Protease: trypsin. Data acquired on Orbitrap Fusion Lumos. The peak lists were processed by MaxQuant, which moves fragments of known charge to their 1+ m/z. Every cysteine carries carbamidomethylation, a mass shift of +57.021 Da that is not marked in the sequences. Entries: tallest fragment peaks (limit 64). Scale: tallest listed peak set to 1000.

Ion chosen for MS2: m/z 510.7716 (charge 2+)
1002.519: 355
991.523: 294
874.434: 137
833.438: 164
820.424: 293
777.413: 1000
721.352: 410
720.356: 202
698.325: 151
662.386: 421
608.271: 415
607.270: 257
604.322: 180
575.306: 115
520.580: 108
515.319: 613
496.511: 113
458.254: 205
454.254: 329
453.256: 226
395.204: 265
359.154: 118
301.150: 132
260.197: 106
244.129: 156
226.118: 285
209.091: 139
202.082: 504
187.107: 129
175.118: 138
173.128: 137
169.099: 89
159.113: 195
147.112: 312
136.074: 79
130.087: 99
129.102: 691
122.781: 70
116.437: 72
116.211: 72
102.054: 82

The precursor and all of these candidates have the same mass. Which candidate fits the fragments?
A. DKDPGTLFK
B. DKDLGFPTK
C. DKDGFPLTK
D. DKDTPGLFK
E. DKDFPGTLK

E: DKDFPGTLK. In terms of matched b and y ions, the counts are 7 for A, 7 for B, 7 for C, 7 for D and 9 for E.

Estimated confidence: 99%
Annotated peaks: 129.102 -> y1-H2O; 130.087 -> y1-NH3; 147.112 -> y1; 226.118 -> b2-H2O; 244.129 -> b2; 260.197 -> y2; 359.154 -> b3; 453.256 -> y8²⁺; 515.319 -> y5; 662.386 -> y6; 777.413 -> y7; 874.434 -> b8